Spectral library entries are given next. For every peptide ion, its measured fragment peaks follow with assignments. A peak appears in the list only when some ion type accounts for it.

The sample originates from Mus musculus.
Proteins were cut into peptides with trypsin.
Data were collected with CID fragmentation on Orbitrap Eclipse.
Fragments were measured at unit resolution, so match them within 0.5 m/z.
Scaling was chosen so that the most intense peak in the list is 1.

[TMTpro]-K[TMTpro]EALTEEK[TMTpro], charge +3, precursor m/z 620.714
451.5/0.536 y1,
469.4/0.487 b3^2,
526.0/1.000 b4^2,
567.6/0.377 b5-H2O^2,
576.5/0.350 b5^2,
580.6/0.370 y2,
641.0/0.398 b6^2,
705.5/0.441 b7^2,
709.5/0.346 y3,
810.7/0.713 y4,
923.6/0.190 y5
Reliability: high

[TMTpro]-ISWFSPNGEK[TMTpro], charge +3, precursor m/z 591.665
418.3/0.036 b1,
425.0/1.000 y5^2,
451.4/0.300 y1,
452.5/0.051 y1 13C,
459.3/0.029 y6-H2O^2,
463.3/0.081 b5^2,
468.6/0.216 y6^2,
532.9/0.021 y7-H2O^2,
541.9/0.023 y7^2,
580.4/0.290 y2,
637.5/0.053 y3,
638.5/0.029 y3 13C,
653.3/0.093 b9-H2O^2 or b9-NH3^2,
662.2/0.181 b9^2,
691.4/0.040 b3,
692.5/0.020 b3 13C,
751.5/0.038 y4,
752.5/0.012 y4 13C,
838.6/0.154 b4,
848.6/0.039 y5,
849.6/0.024 y5 13C,
925.6/0.513 b5,
926.6/0.355 b5 13C
Reliability: high

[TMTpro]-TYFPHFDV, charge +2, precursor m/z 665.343
380.3/0.022 y3,
475.9/1.000 b5^2,
517.3/0.042 y4,
549.4/0.658 b6^2,
569.5/0.097 b2,
570.4/0.012 b2 13C,
607.0/0.970 b7^2,
614.5/0.309 y5,
656.5/0.154 p-H2O^2,
716.5/0.732 b3,
813.5/0.092 b4,
950.6/0.141 b5,
951.5/0.011 b5 13C
Reliability: high

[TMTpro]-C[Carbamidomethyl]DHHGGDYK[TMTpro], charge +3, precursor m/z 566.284
418.9/0.100 b4-H2O^2,
427.8/0.334 b4^2,
447.4/0.078 b5-H2O^2,
451.4/0.135 y1,
456.3/0.203 b5^2,
465.4/0.024 b1,
475.8/0.024 b6-H2O^2,
482.0/0.087 y6-H2O^2,
484.9/0.076 b6^2,
490.9/1.000 y6^2,
533.5/0.218 b7-H2O^2,
542.2/0.904 b7^2,
550.7/0.306 y7-H2O^2,
559.4/0.530 y7^2,
580.4/0.840 b2,
614.6/0.455 y2,
623.9/0.095 b8^2,
689.4/0.062 a3,
699.4/0.089 b3-H2O,
717.6/0.686 b3,
729.5/0.069 y3,
769.7/0.098 y4-NH3,
786.6/0.232 y4,
843.6/0.905 y5,
844.6/0.076 y5 13C
Reliability: high

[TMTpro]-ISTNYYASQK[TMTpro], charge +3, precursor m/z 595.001
290.4/0.047 y2^2,
333.8/0.092 y3^2,
369.3/0.093 y4^2,
418.4/0.056 b1,
451.4/0.765 y1,
452.4/0.026 y1 13C,
523.8/0.410 b6^2,
550.4/0.043 b7-H2O^2,
559.5/1.000 b7^2,
579.5/0.239 y2,
580.7/0.040 y2 13C,
602.9/0.129 b8^2,
649.6/0.040 y3-NH3,
657.9/0.074 b9-H2O^2,
666.6/0.520 y3,
667.5/0.011 y3 13C,
719.5/0.078 y4-H2O,
720.5/0.140 b4,
737.6/0.171 y4,
738.6/0.016 y4 13C,
882.6/0.033 y5-H2O,
883.6/0.460 b5,
884.6/0.047 b5 13C,
900.6/0.027 y5,
1028.7/0.023 b6-H2O,
1046.8/0.250 b6,
1117.7/0.114 b7,
1118.8/0.019 b7 13C,
1204.7/0.034 b8
Reliability: high